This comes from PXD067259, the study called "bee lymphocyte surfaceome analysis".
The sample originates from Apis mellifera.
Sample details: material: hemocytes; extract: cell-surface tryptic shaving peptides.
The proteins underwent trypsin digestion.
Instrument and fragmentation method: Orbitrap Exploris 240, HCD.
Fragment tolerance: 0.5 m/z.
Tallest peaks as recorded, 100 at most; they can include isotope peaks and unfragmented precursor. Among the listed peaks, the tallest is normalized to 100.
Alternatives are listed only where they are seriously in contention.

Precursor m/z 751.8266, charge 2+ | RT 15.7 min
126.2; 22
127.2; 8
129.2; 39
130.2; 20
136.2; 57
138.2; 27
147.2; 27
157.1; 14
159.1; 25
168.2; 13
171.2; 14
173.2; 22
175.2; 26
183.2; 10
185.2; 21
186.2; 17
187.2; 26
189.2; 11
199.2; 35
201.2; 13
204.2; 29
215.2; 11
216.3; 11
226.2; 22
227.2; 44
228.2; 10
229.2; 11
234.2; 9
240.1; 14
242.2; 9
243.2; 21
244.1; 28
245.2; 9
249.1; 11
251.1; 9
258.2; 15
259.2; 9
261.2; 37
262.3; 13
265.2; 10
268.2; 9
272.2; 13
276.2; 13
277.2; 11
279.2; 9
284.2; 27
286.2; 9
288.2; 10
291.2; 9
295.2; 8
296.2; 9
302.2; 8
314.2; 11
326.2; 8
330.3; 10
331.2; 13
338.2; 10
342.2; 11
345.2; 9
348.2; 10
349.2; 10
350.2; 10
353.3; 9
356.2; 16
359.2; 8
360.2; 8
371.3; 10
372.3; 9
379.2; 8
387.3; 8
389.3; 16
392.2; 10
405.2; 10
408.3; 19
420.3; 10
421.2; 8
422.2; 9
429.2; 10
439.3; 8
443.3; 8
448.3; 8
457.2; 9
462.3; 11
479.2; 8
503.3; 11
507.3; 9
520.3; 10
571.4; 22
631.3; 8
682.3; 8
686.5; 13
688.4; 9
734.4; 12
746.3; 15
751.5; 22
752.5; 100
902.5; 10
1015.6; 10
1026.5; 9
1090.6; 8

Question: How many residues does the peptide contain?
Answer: The peptide is 12 residues long.

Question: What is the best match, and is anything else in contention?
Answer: VSPEEM(+15.99)QDYFNK
Reliability: confident, 99%

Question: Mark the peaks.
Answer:
129.2 y1-H2O
136.2 immonium Y
147.2 y1
159.1 a2
187.2 b2
243.2 y2-H2O
261.2 y2
284.2 b3
408.3 y3
571.4 y4
686.5 y5
1090.6 y8

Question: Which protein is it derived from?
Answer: Eukaryotic translation initiation factor 4 gamma isoform X3 (Eif4g, A0A7M7L5B9), residues 1338 to 1349.